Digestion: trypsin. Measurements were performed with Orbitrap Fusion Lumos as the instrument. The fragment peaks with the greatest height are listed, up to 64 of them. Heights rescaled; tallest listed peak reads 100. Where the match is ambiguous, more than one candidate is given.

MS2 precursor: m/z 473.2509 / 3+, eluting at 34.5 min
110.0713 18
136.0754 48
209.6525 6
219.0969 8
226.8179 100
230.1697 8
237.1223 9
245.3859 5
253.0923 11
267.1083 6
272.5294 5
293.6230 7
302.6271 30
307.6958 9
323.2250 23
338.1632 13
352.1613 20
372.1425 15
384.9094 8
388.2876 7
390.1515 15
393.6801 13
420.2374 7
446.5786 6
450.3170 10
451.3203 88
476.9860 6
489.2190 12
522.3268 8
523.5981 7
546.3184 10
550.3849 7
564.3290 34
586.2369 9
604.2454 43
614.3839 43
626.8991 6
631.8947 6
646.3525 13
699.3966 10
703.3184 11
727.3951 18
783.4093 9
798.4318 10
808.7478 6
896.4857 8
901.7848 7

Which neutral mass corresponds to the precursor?
By the relation M = (m/z − 1.00728) × 3, M is 1416.731 Da.

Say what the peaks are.
imm(H) (110.0713), imm(Y) (136.0754), b2 (253.0923), b5-H2O^2 (293.6230), b5^2 (302.6271), y2^2 (307.6958), b6^2 (352.1613), b3-H2O (372.1425), b3 (390.1515), b7-H2O^2 (393.6801), y1 (451.3203), b4 (489.2190), b5-H2O (586.2369), b5 (604.2454), y2 (614.3839), b6 (703.3184)

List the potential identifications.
{"DHHVDVTYK[TMTpro]": 0.99}